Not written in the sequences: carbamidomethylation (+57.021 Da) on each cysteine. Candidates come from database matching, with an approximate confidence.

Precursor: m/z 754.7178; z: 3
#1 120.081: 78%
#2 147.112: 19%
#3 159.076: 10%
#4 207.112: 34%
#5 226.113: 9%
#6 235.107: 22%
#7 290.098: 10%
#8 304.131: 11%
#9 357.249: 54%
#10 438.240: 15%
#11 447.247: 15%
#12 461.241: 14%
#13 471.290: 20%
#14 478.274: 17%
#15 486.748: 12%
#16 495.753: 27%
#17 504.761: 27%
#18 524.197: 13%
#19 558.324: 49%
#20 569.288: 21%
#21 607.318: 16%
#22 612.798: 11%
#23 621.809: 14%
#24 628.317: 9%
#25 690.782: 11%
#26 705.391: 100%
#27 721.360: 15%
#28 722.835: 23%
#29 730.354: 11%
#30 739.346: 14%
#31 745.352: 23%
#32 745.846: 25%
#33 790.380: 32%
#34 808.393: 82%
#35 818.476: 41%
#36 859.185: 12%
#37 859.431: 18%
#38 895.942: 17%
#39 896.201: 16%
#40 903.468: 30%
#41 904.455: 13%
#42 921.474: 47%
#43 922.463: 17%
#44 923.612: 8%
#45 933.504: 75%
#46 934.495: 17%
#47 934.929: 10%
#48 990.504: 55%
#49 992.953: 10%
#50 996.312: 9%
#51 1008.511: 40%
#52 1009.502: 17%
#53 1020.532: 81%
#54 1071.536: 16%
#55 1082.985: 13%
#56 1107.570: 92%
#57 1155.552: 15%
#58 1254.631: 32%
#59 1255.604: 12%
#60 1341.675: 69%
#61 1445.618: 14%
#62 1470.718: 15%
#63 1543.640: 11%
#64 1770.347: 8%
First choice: LNHIENSISFSSDLFSNPIK (prob. 99%)
Modifications: none | Molecular formula: C101H156N26O33 | Calculated monoisotopic mass: 2261.1328 Da | Bonds covered: 15 of 19 | From protein: Eukaryotic translation initiation factor 3 subunit A (tif32, O74760) | Protein positions: 478-497 | Protein's organism: Schizosaccharomyces pombe | Precursor neutral mass: 2261.132 Da
Peak assignments: 120.081 immonium F, 147.112 y(1), 207.112 internal-SF-CO, 235.107 internal-SF, 290.098 internal-SSD, 357.249 y(3), 461.241 b(8) 2+, 471.290 y(4), 478.274 b(4), 495.753 b(9)-H2O 2+, 504.761 b(9) 2+, 558.324 y(5), 569.288 b(10)-H2O 2+, 607.318 b(5), 612.798 b(11)-H2O 2+, 621.809 b(11) 2+, 705.391 y(6), 721.360 b(6), 722.835 b(13) 2+, 790.380 b(7)-H2O, 808.393 b(7), 818.476 y(7), 903.468 b(8)-H2O, 904.455 b(8)-NH3, 921.474 b(8), 933.504 y(8), 990.504 b(9)-H2O, 1008.511 b(9), 1009.502 y(18)-NH3 2+, 1020.532 y(9), 1107.570 y(10), 1254.631 y(11), 1341.675 y(12)

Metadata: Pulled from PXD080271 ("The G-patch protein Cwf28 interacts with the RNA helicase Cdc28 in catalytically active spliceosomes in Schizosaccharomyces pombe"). The material is from Schizosaccharomyces pombe. Recorded for this sample: strain: h- cwf28-TAP::KanMX4; genotype: Cwf28 C-terminally TAP-tagged; material: tandem affinity purification eluate from cells; treatment: bait: Cwf28-TAP; medium: YE + 5S, 32 °C; extract: tandem affinity purification, tryptic digest. Proteins were proteolysed with trypsin. Mass spectrometer LTQ Orbitrap Elite, fragmentation HCD.